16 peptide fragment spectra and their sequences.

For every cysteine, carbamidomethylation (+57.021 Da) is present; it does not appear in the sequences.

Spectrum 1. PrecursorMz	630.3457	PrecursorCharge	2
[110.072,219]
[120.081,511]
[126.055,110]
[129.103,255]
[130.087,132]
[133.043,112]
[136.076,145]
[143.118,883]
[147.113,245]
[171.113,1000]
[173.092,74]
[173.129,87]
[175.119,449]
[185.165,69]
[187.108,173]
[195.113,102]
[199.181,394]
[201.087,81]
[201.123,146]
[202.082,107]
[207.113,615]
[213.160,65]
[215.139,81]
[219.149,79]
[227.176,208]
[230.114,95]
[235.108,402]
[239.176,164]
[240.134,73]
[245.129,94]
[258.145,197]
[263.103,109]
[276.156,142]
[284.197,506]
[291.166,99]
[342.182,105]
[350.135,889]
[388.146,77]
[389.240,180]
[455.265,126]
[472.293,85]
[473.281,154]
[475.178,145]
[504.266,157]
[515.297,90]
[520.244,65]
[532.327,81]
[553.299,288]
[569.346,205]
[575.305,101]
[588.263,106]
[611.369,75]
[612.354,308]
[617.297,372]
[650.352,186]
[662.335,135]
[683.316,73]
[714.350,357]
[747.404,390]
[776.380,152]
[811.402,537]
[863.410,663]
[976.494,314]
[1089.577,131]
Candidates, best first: {"AVLLSNSADIEK": 0.99}
Intensity explained: 36%; Residues the ladder does not order: A1-V2
Matched peaks: y(1) (147.113) | y(2) (276.156) | y(3) (389.240) | y(4) (504.266) | y(5) (575.305) | y(6) (662.335) | y(7) (776.380) | y(8) (863.410) | y(9) (976.494) | y(10) (1089.577) | b(2) (171.113) | b(3) (284.197) | y(1)-H2O (129.103) | y(1)-NH3 (130.087) | y(2)-H2O (258.145) | a(2) (143.118) | int. NSAD (388.146)

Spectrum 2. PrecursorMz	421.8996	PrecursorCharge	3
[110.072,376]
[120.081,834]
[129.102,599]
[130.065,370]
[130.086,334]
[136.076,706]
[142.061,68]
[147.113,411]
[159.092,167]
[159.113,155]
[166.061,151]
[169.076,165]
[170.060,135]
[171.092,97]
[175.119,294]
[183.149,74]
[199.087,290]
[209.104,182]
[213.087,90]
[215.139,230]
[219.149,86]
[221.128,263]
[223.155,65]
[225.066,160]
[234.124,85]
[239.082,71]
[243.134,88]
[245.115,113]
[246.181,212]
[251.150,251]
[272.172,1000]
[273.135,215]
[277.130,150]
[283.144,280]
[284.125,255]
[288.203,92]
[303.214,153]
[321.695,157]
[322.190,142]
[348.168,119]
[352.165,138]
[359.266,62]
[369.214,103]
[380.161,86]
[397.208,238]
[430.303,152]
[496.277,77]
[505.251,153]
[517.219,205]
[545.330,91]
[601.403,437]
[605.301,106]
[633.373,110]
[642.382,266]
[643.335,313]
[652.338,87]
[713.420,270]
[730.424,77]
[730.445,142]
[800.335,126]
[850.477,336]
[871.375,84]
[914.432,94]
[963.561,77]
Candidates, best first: {"NWIHAPDALVK": 0.99}
Intensity explained: 33%; Residues the ladder does not order: N1-W2
Matched peaks: y(1) (147.113) | y(2) (246.181) | y(3) (359.266) | y(4) (430.303) | y(5) (545.330) | y(6) (642.382) | y(6)(2+) (321.695) | y(7) (713.420) | y(8) (850.477) | y(9) (963.561) | y(1)-H2O (129.102) | y(1)-NH3 (130.086) | a(2) (273.135) | int. APD (284.125) | int. IHA (322.190) | int. PDAL (397.208) | int. PDALV (496.277) | H immonium (110.072) | W immonium (159.092)

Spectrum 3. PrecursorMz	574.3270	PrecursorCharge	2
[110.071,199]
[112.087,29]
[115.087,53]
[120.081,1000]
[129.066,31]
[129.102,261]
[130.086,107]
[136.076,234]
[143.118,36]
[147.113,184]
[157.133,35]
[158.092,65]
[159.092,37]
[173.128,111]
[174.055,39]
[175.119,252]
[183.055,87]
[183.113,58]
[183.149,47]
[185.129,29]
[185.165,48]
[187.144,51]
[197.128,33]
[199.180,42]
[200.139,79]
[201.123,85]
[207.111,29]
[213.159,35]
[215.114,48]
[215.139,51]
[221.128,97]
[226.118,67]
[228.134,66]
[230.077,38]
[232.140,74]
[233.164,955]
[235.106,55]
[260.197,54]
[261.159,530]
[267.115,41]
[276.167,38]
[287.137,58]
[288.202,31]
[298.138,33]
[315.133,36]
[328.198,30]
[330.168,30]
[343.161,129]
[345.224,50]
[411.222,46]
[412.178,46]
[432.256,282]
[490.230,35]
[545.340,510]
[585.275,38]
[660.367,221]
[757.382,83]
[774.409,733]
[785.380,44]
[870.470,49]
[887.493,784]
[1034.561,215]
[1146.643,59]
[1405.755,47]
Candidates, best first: {"IFINDISIGR": 0.99}
Intensity explained: 72%; Residues the ladder does not order: none
Matched peaks: y(1) (175.119) | y(2) (232.140) | y(3) (345.224) | y(4) (432.256) | y(5) (545.340) | y(6) (660.367) | y(7) (774.409) | y(8) (887.493) | y(9) (1034.561) | b(2) (261.159) | y(1)-NH3 (158.092) | y(2)-NH3 (215.114) | y(3)-NH3 (328.198) | y(7)-NH3 (757.382) | y(8)-NH3 (870.470) | a(2) (233.164) | int. IS-CO (173.128) | int. IS-H2O (183.113) | int. IN-CO (200.139) | int. IS (201.123) | int. IN (228.134) | int. ND (230.077) | int. IND (343.161) | int. FIND (490.230) | R-NH3 immonium (112.087) | F immonium (120.081)

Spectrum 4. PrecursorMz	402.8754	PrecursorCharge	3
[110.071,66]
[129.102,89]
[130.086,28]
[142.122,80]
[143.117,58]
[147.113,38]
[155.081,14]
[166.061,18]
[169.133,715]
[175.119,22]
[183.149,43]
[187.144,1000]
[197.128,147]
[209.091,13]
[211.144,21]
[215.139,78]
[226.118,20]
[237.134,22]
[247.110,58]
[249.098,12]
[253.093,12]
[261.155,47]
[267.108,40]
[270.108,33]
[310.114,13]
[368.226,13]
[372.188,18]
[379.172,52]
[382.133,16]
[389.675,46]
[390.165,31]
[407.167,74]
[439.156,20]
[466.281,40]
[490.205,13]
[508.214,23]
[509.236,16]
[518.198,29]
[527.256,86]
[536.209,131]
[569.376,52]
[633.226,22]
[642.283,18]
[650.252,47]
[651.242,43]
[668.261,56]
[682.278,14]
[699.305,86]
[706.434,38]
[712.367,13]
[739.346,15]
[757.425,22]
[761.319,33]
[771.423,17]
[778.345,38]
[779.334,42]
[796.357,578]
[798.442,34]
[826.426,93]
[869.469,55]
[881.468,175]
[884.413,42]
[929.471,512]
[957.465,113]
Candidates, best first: {"TIPVPGDHENK": 0.99}
Intensity explained: 54%; Residues the ladder does not order: T1-I2, P3-V4, H8-E9
Matched peaks: y(1) (147.113) | y(2) (261.155) | y(4) (527.256) | y(5) (642.283) | y(6) (699.305) | y(7) (796.357) | b(2) (215.139) | y(1)-H2O (129.102) | y(1)-NH3 (130.086) | y(3)-H2O (372.188) | y(6)-NH3 (682.278) | y(7)-H2O (778.345) | y(7)-NH3 (779.334) | y(7)-H2O(2+) (389.675) | y(7)-NH3(2+) (390.165) | b(2)-H2O (197.128) | a(2) (187.144) | int. PG (155.081) | int. IP-CO (183.149) | int. IP (211.144) | int. HE-H2O (249.098) | int. DH (253.093) | int. HE (267.108) | int. PGD (270.108) | int. GDH (310.114) | int. DHE (382.133) | int. PGDH (407.167) | int. GDHE (439.156) | int. PGDHE (536.209) | int. PGDHEN (650.252) | H immonium (110.071)

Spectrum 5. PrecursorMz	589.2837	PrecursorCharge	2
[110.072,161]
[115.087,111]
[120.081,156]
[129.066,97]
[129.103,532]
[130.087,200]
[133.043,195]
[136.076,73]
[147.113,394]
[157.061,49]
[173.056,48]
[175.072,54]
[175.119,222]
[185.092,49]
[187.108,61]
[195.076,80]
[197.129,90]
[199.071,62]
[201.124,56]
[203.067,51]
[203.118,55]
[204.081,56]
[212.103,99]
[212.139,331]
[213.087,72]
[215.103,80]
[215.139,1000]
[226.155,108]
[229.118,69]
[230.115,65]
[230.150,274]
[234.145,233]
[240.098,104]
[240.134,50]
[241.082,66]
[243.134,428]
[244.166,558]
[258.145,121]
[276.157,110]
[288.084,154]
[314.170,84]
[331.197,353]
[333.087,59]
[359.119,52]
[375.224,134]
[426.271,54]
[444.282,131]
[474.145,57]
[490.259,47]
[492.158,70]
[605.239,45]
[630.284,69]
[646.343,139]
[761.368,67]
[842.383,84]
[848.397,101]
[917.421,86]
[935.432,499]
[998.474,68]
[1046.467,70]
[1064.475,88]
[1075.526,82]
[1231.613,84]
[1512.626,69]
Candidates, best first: {"LESSDSDLSPK": 0.99}
Intensity explained: 56%; Residues the ladder does not order: S6-D7
Matched peaks: y(1) (147.113) | y(2) (244.166) | y(3) (331.197) | y(4) (444.282) | y(6) (646.343) | y(7) (761.368) | y(8) (848.397) | y(9) (935.432) | y(10) (1064.475) | b(2) (243.134) | y(1)-H2O (129.103) | y(1)-NH3 (130.087) | y(2)-H2O (226.155) | y(3)-NH3 (314.170) | y(4)-H2O (426.271) | y(9)-H2O (917.421) | y(10)-H2O (1046.467) | a(2) (215.139) | int. SS-H2O (157.061) | int. SS (175.072) | int. SP (185.092) | int. LS (201.124) | int. SD (203.067) | int. DL (229.118)

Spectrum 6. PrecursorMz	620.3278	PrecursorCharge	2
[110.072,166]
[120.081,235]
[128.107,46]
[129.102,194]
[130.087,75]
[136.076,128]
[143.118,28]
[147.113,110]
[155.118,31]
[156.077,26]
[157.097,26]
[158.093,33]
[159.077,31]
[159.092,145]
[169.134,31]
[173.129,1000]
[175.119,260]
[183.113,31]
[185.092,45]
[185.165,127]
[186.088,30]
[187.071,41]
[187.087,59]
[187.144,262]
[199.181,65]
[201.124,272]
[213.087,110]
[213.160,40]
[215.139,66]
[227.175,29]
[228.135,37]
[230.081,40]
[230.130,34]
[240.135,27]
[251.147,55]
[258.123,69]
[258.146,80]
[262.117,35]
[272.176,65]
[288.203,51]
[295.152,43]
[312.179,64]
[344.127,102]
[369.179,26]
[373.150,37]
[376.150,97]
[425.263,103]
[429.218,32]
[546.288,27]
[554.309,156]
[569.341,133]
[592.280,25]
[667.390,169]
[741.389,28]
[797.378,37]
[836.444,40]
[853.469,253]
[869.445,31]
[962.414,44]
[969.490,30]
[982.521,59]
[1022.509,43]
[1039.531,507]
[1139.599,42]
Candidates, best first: {"TVGEWIELHR": 0.99}
Intensity explained: 60%; Residues the ladder does not order: T1-V2
Matched peaks: y(1) (175.119) | y(2) (312.179) | y(3) (425.263) | y(4) (554.309) | y(5) (667.390) | y(6) (853.469) | y(7) (982.521) | y(8) (1039.531) | b(2) (201.124) | b(3) (258.146) | y(1)-NH3 (158.093) | y(2)-NH3 (295.152) | y(6)-NH3 (836.444) | y(8)-NH3 (1022.509) | b(2)-H2O (183.113) | b(3)-H2O (240.135) | b(4)-H2O (369.179) | b(7)-H2O (797.378) | a(2) (173.129) | int. VG-CO (129.102) | int. VG (157.097) | int. GE-CO (159.077) | int. GE (187.071) | int. GEW (373.150) | H immonium (110.072) | W immonium (159.092)

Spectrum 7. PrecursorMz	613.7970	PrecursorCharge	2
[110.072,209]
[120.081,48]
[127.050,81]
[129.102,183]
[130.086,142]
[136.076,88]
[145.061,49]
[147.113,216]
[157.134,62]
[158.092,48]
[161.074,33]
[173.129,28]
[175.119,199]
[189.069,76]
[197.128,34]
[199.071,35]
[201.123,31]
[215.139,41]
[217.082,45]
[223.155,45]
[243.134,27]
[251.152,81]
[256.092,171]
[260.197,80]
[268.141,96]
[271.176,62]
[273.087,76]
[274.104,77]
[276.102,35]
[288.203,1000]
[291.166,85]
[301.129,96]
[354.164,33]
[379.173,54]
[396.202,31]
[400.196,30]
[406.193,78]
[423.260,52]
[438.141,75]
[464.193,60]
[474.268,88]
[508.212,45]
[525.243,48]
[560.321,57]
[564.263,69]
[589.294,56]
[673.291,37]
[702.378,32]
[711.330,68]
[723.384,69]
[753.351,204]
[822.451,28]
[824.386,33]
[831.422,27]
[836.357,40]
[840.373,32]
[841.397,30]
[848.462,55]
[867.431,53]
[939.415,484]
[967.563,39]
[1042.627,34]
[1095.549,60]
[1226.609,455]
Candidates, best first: {"MGSEVYHYLK": 0.99}
Intensity explained: 22%; Residues the ladder does not order: none
Matched peaks: y(1) (147.113) | y(2) (260.197) | y(3) (423.260) | y(4) (560.321) | y(5) (723.384) | y(6) (822.451) | y(9) (1095.549) | b(2) (189.069) | b(3) (276.102) | y(1)-H2O (129.102) | y(1)-NH3 (130.086) | a(2) (161.074) | H immonium (110.072) | Y immonium (136.076)

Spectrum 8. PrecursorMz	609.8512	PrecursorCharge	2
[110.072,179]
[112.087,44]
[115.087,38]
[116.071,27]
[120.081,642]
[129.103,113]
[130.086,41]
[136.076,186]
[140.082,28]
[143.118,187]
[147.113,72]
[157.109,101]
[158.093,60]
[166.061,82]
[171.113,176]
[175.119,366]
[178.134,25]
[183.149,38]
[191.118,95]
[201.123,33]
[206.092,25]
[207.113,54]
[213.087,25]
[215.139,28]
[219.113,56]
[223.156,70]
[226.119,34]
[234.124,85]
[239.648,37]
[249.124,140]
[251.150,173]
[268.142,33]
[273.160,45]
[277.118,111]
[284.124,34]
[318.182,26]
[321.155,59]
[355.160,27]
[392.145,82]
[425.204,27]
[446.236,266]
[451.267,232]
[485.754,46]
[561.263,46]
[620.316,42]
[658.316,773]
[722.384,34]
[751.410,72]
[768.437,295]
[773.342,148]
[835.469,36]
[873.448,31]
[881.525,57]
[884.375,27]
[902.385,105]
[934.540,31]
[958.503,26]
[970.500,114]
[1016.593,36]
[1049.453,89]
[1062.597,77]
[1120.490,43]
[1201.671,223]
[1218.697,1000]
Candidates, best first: {"RQVIVGDLYR": 0.99}
Intensity explained: 36%; Residues the ladder does not order: V5-D7
Matched peaks: y(1) (175.119) | y(3) (451.267) | y(6) (722.384) | y(7) (835.469) | y(8) (934.540) | y(9) (1062.597) | b(7) (768.437) | b(8) (881.525) | y(1)-H2O (157.109) | y(1)-NH3 (158.093) | y(2)-NH3 (321.155) | b(2)-NH3 (268.142) | b(7)-NH3 (751.410) | prec (1218.697) | R-NH3 immonium (112.087) | Y immonium (136.076)

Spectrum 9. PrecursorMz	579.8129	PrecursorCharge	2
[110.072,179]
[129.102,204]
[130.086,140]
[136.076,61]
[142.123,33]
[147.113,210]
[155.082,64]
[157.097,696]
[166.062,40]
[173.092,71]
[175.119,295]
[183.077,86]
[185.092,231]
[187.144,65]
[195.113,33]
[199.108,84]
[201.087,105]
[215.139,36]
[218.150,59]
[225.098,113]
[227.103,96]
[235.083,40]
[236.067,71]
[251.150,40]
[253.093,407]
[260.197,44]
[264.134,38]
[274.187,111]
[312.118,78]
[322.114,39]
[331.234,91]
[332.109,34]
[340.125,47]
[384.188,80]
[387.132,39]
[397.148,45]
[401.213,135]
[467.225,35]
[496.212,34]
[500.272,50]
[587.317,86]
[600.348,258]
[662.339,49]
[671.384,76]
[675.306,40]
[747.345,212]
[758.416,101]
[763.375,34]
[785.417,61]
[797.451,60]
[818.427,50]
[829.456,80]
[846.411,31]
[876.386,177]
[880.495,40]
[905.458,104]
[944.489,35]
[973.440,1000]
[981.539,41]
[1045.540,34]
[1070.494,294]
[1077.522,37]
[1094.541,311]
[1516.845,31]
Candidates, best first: {"ITM[Oxidation]SEHILAK": 0.90}
Intensity explained: 16%; Residues the ladder does not order: S4-I7
Matched peaks: y(1) (147.113) | y(2) (218.150) | y(3) (331.234) | y(7) (797.451) | y(8) (944.489) | y(9) (1045.540) | b(2) (215.139) | y(1)-H2O (129.102) | y(1)-NH3 (130.086) | y(8)-CH4SO (880.495) | y(9)-CH4SO (981.539) | a(2) (187.144) | H immonium (110.072)

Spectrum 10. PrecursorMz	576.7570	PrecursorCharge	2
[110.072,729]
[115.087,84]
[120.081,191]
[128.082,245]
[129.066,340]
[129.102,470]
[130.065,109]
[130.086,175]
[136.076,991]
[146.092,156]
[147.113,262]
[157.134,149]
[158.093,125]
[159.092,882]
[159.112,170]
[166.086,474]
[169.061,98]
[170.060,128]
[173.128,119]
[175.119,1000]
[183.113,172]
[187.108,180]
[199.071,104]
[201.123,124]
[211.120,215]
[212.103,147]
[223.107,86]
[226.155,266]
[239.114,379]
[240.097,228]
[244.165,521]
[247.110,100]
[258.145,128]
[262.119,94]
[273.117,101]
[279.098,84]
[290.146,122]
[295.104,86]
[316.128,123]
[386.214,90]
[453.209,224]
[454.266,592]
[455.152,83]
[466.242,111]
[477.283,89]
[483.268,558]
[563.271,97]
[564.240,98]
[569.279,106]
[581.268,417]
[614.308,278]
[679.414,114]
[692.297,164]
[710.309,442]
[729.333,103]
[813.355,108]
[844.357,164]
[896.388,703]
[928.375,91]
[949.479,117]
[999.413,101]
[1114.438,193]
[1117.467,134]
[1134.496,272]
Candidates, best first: {"QQWEQYDR": 0.99}
Intensity explained: 38%; Residues the ladder does not order: none
Matched peaks: y(1) (175.119) | y(2) (290.146) | y(3) (453.209) | y(4) (581.268) | y(5) (710.309) | y(6) (896.388) | y(1)-NH3 (158.093) | y(2)-NH3 (273.117) | y(4)-NH3 (564.240) | y(5)-H2O (692.297) | b(2)-H2O (239.114) | b(2)-NH3 (240.097) | Y immonium (136.076) | W immonium (159.092)

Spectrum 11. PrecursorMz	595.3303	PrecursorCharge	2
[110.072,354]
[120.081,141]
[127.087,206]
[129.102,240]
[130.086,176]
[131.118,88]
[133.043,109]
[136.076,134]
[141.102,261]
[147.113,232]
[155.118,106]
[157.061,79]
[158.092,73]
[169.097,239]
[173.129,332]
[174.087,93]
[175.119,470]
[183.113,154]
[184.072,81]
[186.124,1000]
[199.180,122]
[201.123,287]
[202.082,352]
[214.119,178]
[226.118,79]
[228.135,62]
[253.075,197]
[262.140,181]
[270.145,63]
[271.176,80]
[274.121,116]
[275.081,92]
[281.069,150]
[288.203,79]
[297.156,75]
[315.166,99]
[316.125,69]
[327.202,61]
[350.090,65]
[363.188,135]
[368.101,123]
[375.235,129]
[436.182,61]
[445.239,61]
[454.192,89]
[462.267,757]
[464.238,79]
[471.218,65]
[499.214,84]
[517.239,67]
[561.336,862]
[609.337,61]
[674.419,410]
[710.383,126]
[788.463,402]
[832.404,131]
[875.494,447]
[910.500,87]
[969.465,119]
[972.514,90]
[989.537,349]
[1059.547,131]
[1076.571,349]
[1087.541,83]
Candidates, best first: {"LSNSNLVSSLR": 0.99}
Intensity explained: 53%; Residues the ladder does not order: none
Matched peaks: y(1) (175.119) | y(2) (288.203) | y(3) (375.235) | y(4) (462.267) | y(5) (561.336) | y(6) (674.419) | y(7) (788.463) | y(8) (875.494) | y(9) (989.537) | y(10) (1076.571) | b(2) (201.123) | b(3) (315.166) | y(1)-NH3 (158.092) | y(2)-NH3 (271.176) | y(4)-NH3 (445.239) | y(9)-NH3 (972.514) | y(10)-NH3 (1059.547) | b(2)-H2O (183.113) | b(3)-H2O (297.156) | b(5)-NH3 (499.214) | b(7)-H2O (710.383) | a(2) (173.129) | int. SN-CO (174.087) | int. SN-H2O (184.072) | int. SN (202.082) | int. NL (228.135) | int. NSN (316.125) | int. NLV (327.202)

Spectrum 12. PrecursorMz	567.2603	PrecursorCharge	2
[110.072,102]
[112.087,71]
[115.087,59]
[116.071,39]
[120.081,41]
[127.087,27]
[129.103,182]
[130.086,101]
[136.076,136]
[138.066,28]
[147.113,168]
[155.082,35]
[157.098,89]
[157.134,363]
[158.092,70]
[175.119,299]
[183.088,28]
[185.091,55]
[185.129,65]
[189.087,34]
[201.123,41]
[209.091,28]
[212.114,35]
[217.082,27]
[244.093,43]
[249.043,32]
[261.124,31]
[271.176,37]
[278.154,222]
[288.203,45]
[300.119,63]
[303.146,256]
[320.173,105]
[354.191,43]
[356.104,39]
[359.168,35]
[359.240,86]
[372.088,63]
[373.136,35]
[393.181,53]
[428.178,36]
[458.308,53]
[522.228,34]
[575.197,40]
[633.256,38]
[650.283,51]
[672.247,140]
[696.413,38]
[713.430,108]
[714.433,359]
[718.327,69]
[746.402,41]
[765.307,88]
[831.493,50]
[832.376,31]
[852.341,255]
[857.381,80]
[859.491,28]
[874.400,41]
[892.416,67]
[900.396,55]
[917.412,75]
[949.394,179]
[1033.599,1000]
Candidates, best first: {"AIPSDQEDMK": 0.99}
Intensity explained: 34%; Residues the ladder does not order: A1-I2
Matched peaks: y(1) (147.113) | y(2) (278.154) | y(3) (393.181) | y(4) (522.228) | y(5) (650.283) | y(6) (765.307) | y(7) (852.341) | y(8) (949.394) | b(2) (185.129) | y(1)-H2O (129.103) | y(1)-NH3 (130.086) | y(2)-NH3 (261.124) | y(5)-NH3 (633.256) | a(2) (157.134) | int. PSD (300.119) | int. DQE (373.136) | int. PSDQ (428.178) | int. PSDQED (672.247)

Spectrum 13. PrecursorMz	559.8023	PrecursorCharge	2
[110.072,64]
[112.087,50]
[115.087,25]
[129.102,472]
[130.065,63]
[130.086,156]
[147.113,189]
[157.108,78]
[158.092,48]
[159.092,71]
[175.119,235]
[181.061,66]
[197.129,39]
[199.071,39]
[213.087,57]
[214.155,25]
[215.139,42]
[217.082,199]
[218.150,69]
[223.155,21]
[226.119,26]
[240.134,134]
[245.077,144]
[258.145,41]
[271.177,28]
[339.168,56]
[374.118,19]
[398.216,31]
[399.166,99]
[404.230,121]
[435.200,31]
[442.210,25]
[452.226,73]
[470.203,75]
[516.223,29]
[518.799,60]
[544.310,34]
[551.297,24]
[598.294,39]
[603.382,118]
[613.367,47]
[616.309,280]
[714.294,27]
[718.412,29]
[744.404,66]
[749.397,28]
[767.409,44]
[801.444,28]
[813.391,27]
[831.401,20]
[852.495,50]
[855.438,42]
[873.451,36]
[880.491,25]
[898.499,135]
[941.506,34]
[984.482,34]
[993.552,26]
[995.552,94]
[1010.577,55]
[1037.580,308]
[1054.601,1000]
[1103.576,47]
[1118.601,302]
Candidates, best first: {"RPM[Oxidation]DLTTIR": 0.90}
Intensity explained: 21%; Residues the ladder does not order: R1-M3, L5-T7
Matched peaks: y(1) (175.119) | y(5) (603.382) | y(6) (718.412) | b(4) (516.223) | b(7) (831.401) | y(1)-H2O (157.108) | y(1)-NH3 (158.092) | y(2)-NH3 (271.177) | y(7)-CH4SO (801.444) | y(8)-CH4SO (898.499) | b(4)-CH4SO (452.226) | b(7)-CH4SO (767.409) | b(7)-H2O (813.391) | b(8)-CH4SO (880.491) | prec (1118.601) | R-NH3 immonium (112.087)

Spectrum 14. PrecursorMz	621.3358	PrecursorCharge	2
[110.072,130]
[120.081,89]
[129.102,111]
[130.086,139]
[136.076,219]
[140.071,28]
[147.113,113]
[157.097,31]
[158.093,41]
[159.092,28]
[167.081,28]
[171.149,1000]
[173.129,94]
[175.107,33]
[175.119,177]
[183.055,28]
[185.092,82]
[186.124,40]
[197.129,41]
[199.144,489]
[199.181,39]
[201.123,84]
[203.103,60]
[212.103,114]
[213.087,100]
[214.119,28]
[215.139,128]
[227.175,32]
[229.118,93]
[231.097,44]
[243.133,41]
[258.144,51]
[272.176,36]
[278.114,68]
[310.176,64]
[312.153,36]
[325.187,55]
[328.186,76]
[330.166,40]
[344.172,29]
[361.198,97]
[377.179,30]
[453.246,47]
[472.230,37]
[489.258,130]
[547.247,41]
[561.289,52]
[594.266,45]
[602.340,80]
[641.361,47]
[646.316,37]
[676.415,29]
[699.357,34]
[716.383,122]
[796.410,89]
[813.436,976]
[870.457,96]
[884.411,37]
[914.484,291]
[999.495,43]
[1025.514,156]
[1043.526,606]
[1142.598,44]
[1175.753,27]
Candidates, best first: {"VVETPNIQWR": 0.99}
Intensity explained: 71%; Residues the ladder does not order: none
Matched peaks: y(1) (175.119) | y(2) (361.198) | y(3) (489.258) | y(4) (602.340) | y(5) (716.383) | y(6) (813.436) | y(7) (914.484) | y(8) (1043.526) | y(9) (1142.598) | b(2) (199.144) | b(3) (328.186) | y(1)-NH3 (158.093) | y(2)-NH3 (344.172) | y(3)-NH3 (472.230) | y(5)-NH3 (699.357) | y(6)-NH3 (796.410) | y(8)-H2O (1025.514) | b(3)-H2O (310.176) | a(2) (171.149) | int. VE-CO (201.123) | int. ET-CO (203.103) | int. PN (212.103) | int. ET-H2O (213.087) | int. VE (229.118) | int. ET (231.097) | int. VET-H2O (312.153) | int. PNI (325.187) | int. VET (330.166) | int. PNIQ (453.246) | W immonium (159.092)

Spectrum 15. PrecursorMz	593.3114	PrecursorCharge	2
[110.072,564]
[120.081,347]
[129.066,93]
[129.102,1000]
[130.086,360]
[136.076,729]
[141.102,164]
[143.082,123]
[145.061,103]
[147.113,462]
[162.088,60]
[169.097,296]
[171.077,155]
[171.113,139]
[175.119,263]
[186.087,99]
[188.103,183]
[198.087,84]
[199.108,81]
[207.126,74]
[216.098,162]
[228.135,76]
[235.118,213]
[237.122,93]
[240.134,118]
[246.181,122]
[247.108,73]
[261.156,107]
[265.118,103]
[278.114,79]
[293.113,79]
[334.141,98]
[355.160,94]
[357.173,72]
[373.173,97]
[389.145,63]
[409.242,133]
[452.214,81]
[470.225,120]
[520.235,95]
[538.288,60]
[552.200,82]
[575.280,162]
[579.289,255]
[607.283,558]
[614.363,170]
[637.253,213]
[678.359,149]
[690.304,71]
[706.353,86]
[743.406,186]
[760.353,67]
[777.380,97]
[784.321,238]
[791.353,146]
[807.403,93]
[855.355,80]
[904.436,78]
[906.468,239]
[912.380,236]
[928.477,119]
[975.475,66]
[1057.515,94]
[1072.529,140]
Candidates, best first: {"KEYNLEYVK": 0.99}
Intensity explained: 30%; Residues the ladder does not order: Y3-L5
Matched peaks: y(1) (147.113) | y(2) (246.181) | y(3) (409.242) | y(4) (538.288) | y(7) (928.477) | y(8) (1057.515) | b(6) (777.380) | y(1)-H2O (129.102) | y(1)-NH3 (130.086) | b(2)-H2O (240.134) | b(6)-NH3 (760.353) | Y immonium (136.076)

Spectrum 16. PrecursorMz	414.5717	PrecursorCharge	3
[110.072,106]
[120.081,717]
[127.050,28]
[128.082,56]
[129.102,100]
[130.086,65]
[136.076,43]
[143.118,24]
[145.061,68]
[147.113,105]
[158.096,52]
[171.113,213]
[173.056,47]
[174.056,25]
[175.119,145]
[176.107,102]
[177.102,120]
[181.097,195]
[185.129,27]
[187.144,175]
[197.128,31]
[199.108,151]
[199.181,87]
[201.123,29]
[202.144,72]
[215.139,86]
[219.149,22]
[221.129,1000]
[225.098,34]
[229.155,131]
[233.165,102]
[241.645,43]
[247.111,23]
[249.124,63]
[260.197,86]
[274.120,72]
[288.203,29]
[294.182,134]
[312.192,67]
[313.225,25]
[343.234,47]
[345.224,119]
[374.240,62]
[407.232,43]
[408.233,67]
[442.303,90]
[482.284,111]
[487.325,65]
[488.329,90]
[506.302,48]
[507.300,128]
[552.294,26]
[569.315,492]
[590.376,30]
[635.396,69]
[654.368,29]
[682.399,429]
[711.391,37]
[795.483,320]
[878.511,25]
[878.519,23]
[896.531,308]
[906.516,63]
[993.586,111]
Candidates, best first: {"TFPTLISHGIR": 0.99}
Intensity explained: 69%; Residues the ladder does not order: T1-F2
Matched peaks: y(1) (175.119) | y(2) (288.203) | y(3) (345.224) | y(4) (482.284) | y(4)(2+) (241.645) | y(5) (569.315) | y(6) (682.399) | y(7) (795.483) | y(8) (896.531) | y(9) (993.586) | b(2) (249.124) | y(5)-NH3 (552.294) | y(8)-H2O (878.519) | a(2) (221.129) | int. GI-CO (143.118) | int. GI (171.113) | int. PT-H2O (181.097) | int. TL-CO (187.144) | int. TL-H2O (197.128) | int. PT (199.108) | int. IS (201.123) | int. TL (215.139) | int. SH (225.098) | int. PTL-H2O (294.182) | int. PTL (312.192) | H immonium (110.072) | F immonium (120.081)

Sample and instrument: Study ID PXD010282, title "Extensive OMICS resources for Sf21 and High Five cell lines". The study covers Spodoptera frugiperda and Trichoplusia ni. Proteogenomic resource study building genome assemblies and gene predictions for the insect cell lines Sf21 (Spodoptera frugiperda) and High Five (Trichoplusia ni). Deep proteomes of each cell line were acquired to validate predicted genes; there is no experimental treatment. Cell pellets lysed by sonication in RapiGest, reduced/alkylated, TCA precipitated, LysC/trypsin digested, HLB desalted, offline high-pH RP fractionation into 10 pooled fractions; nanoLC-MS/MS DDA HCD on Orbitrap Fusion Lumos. The enzyme used for digestion was trypsin. Where isotope peaks gave a fragment's charge, it was converted to its singly charged m/z.